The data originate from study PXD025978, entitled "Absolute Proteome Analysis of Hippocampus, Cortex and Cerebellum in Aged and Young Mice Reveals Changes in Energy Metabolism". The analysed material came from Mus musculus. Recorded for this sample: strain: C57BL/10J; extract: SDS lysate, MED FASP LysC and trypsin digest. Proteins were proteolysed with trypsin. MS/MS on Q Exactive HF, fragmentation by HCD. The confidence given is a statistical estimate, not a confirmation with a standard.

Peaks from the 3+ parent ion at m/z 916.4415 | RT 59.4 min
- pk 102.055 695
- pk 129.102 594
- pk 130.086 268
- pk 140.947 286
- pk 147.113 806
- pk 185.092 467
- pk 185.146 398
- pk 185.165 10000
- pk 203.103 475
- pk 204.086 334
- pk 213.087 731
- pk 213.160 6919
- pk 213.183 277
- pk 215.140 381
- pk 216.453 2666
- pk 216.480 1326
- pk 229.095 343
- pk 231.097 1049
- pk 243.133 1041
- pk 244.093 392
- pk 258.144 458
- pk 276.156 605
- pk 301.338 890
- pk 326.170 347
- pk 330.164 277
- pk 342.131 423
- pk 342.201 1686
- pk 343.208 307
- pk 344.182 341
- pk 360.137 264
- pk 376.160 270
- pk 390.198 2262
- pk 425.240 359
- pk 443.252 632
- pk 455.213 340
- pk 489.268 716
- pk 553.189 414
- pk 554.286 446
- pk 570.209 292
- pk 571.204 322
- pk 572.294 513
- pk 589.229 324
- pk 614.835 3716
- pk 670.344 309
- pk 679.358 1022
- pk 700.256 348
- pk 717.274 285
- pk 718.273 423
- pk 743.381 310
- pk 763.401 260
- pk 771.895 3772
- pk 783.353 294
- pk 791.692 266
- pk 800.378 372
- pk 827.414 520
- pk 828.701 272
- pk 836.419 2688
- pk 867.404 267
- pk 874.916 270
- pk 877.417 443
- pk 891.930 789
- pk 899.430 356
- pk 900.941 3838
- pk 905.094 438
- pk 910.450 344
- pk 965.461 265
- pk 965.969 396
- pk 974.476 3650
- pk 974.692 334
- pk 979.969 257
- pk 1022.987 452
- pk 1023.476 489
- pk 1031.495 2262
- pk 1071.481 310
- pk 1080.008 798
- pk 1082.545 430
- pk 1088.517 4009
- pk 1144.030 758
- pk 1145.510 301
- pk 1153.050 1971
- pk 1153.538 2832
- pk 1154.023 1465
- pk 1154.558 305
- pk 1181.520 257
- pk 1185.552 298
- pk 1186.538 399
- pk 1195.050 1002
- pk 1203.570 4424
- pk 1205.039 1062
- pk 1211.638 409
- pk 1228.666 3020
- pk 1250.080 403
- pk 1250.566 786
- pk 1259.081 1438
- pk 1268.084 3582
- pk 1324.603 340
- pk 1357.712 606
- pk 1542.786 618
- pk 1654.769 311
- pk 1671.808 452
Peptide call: VLETENNFEEGQEPSATRNLVNEK
Reliability: 99%
Modifications: none; Molecular formula: C115H183N33O45; Calculated mass: 2746.3046 Da; Backbone bonds with an ion: 16 of 23; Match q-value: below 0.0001
Fragment ions: 185.165 a2, 213.160 b2, 1203.570 y21^2, 1088.517 y19^2, 900.941 y16^2, 771.895 y14^2, 614.835 y11^2, 974.476 y17^2, 1268.084 y22^2, 1228.666 y11, 836.419 y15^2, 390.198 y3, 1031.495 y18^2, 1153.050 y20^2, 342.201 b3, 1259.081 y22-H2O^2, 231.097 ET internal, 243.133 LE internal, 679.358 y12^2, 1195.050 y21-NH3^2, 147.113 y1, 1080.008 y19-NH3^2, 891.930 y16-H2O^2, 1144.030 y20-H2O^2, 213.087 ET-H2O internal, 489.268 y4, 102.055 Imm-E, 443.252 b4, 1542.786 y14, 1357.712 y12, 276.156 y2, 129.102 y1-H2O, 827.414 y15-H2O^2, 572.294 b5, 203.103 ET-CO internal, 185.092 PS internal, 258.144 y2-H2O, 1022.987 y18-NH3^2, 554.286 b5-H2O, 342.131 ETE-H2O internal, 1211.638 y11-NH3, 965.969 y17-NH3^2, 244.093 EN internal, 215.140 LE-CO internal, 800.378 b7, 425.240 b4-H2O, 326.170 LET-H2O internal, 229.095 NN internal, 344.182 LET internal, 743.381 y13^2, 783.353 b7-NH3, 376.160 NNF internal, 130.086 y1-NH3, 965.461 y17-H2O^2, 360.137 ETE internal